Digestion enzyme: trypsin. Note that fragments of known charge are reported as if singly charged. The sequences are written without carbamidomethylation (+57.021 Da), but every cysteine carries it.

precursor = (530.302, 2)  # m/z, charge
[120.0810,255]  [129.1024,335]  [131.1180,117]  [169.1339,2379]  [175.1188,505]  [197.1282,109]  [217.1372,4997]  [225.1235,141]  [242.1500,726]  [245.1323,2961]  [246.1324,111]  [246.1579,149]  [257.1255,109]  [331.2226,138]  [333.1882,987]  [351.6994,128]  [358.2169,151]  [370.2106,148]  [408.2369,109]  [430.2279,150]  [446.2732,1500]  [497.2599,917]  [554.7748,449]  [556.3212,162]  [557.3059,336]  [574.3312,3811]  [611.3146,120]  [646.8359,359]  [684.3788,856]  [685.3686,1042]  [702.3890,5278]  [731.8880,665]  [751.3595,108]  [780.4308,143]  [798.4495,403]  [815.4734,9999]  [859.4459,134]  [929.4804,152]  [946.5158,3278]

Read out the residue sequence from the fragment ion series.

With m/z 530.302 and charge 2+, the precursor has a neutral mass of 1058.589 Da.

In the y series, reading runs from the C-terminus and begins at water plus a proton (19.018):
y1 175.1188: +156.1010 = R
y2 246.1579: +71.0391 = A
y3 333.1882: +87.0303 = S
y4 446.2732: +113.0850 = L/I
y5 574.3312: +128.0580 = Q
y6 702.3890: +128.0578 = Q
y7 815.4734: +113.0844 = L/I
y8 946.5158: +131.0424 = M
Step from the final y ion to the whole peptide (MH+): 113.08 = L/I

Stepping through the b ions from the N-terminus, beginning from a proton (1.007):
b2 245.1323: +244.1250 = a gap consistent with F + P, or L/I + M
b3 358.2169: +113.0846 = L/I

Calculated mass 1058.591 Da; matched peptide IMLQQLSAR. These steps cannot tell L from I.

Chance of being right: 0.99
Labelled peaks:
mz,ion
175.1188,y1
246.1579,y2
333.1882,y3
446.2732,y4
574.3312,y5
702.3890,y6
351.6994,y6²⁺
815.4734,y7
408.2369,y7²⁺
946.5158,y8
245.1323,b2
358.2169,b3
556.3212,y5-H2O
557.3059,y5-NH3
684.3788,y6-H2O
685.3686,y6-NH3
798.4495,y7-NH3
929.4804,y8-NH3
217.1372,a2
242.1500,internal LQ
257.1255,internal QQ
370.2106,internal LQQ